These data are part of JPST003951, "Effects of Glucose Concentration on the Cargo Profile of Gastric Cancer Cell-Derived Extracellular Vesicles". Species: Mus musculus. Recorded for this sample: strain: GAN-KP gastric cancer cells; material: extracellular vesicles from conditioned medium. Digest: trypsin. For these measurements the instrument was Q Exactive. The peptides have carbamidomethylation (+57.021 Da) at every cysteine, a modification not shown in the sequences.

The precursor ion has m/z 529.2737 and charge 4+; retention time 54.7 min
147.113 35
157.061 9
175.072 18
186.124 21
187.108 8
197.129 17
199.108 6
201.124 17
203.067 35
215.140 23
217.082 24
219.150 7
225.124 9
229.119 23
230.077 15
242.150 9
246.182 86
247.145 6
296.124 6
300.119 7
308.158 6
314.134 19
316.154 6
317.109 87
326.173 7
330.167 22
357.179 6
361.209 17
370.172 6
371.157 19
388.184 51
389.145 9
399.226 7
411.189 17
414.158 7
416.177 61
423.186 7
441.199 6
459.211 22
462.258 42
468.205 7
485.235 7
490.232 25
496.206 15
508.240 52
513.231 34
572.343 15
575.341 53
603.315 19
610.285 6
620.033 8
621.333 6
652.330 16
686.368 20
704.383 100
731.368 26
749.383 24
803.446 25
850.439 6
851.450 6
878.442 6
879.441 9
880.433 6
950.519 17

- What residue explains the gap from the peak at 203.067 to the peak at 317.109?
  Taking the difference yields 114.042, in agreement with asparagine (N), residue mass 114.043.

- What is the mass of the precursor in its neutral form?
  2113.066 Da; that is (m/z − 1.00728) times 4.

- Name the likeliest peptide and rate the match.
  SDNVPPPTDLQFVELTDVK (prob. 0.99)

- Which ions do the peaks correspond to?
  y1 147.113
a2 175.072
internal VP 197.129
internal PT 199.108
internal DL-CO 201.124
b2 203.067
internal LT 215.140
internal TD 217.082
internal FV-CO 219.150
internal DL 229.119
internal DN 230.077
internal LQ 242.150
y2 246.182
internal FV 247.145
internal PTD-H2O 296.124
internal PTD 314.134
b3 317.109
internal TDL 330.167
internal DLQ 357.179
y3 361.209
a4 388.184
internal PPTD 411.189
b4 416.177
internal ELTD 459.211
y4 462.258
a5 485.235
b5-NH3 496.206
internal PPPTD 508.240
b5 513.231
y5 575.341
b6 610.285
internal PPTDLQ 652.330
y6-H2O 686.368
y6 704.383
y7 803.446
y8 950.519

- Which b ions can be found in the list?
  b2, b3, b4, b5 and b6.

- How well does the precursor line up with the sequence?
  The calculated m/z comes out at 529.2718, for an error of +3.7 ppm.